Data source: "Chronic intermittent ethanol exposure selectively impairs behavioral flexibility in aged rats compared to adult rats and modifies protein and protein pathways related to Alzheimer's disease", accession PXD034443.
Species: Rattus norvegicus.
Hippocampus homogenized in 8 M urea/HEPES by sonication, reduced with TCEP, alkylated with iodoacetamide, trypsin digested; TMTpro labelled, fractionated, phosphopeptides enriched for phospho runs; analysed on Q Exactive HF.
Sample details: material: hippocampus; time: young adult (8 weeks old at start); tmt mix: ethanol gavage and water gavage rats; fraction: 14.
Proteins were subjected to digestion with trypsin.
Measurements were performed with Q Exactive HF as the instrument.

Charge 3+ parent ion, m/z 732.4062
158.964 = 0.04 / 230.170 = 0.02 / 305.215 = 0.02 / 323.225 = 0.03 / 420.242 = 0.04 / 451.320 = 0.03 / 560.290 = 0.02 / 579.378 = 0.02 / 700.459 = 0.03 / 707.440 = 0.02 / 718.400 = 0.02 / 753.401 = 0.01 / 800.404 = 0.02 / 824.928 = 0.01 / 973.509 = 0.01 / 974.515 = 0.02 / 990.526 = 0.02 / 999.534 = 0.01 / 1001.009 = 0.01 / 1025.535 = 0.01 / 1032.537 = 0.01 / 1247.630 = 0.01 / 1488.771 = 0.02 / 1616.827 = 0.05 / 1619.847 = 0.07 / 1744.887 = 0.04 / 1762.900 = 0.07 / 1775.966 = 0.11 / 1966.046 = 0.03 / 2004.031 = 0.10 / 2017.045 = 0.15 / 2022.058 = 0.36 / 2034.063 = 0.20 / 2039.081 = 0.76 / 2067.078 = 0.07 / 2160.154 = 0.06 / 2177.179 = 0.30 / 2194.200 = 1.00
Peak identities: y1 at 451.32; y2 at 579.38; y3 at 707.44; y11 at 1775.97; b1 at 420.24; b5 at 990.53; b6(2+) at 560.29; b7 at 1247.63; b9 at 1488.77; b10 at 1616.83; b11 at 1744.89; b5-17 at 973.51; b10-17(2+) at 800.40; whole tag at 305.22
Putative IDs:
#1 [TMTpro]-DRREEEQLQQQK[TMTpro] 0.90
Modifications: a TMTpro tag on the N-terminus and a TMTpro tag on K12; Calculated monoisotopic mass: 2194.1951 Da; Explained intensity: 11%; Bond coverage: 7 of 11; Organism: Rattus norvegicus; Order not fixed by the main ion series: R2-E5, L8-Q9